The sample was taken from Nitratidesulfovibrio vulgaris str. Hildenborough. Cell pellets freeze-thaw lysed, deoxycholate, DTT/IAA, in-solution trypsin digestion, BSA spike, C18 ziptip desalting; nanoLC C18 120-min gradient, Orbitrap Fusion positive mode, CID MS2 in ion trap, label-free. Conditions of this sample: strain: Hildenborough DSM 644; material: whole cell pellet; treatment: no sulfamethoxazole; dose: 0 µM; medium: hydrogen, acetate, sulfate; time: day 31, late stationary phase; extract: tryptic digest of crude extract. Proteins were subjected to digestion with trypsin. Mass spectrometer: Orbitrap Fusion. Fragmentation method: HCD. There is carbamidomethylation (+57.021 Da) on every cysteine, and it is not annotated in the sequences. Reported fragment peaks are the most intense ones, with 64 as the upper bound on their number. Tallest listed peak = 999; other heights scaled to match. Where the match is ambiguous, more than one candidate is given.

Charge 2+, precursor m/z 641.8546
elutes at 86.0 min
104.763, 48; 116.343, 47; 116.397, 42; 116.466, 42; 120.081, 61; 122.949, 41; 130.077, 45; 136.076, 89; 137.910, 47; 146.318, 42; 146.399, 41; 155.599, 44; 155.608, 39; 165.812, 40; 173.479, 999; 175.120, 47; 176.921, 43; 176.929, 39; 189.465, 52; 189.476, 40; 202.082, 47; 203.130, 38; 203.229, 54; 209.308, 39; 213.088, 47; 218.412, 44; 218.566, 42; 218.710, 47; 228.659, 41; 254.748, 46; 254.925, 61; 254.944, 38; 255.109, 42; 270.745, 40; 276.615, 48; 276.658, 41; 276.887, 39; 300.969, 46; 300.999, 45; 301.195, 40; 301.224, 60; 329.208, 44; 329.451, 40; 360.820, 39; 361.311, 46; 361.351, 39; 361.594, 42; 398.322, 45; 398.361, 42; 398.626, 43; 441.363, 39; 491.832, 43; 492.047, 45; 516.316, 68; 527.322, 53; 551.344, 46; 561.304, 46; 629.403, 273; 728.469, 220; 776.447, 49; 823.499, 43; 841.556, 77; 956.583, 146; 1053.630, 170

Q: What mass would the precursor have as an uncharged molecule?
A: It is 1281.695 Da, since (m/z − 1.00728) × 2 gives that value.

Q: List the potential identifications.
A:
- DNPDLVLEVLR (confidence 99%)

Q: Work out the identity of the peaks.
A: 629.403: y5, 728.469: y6, 1053.630: y9, 956.583: y8, 841.556: y7, 516.316: y4, 527.322: y9^2+, 175.120: y1, 202.082: a2

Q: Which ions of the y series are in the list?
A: y1, y4, y5, y6, y7, y8 and y9.

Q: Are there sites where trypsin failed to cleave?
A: No, none.

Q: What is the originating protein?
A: DSBA-like thioredoxin domain protein (DVU_0034, Q72G27), residues 38 to 48.

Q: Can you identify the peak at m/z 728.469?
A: m/z 728.469 is labelled y6, which refers to the last 6 residues (VLEVLR), charge 1+.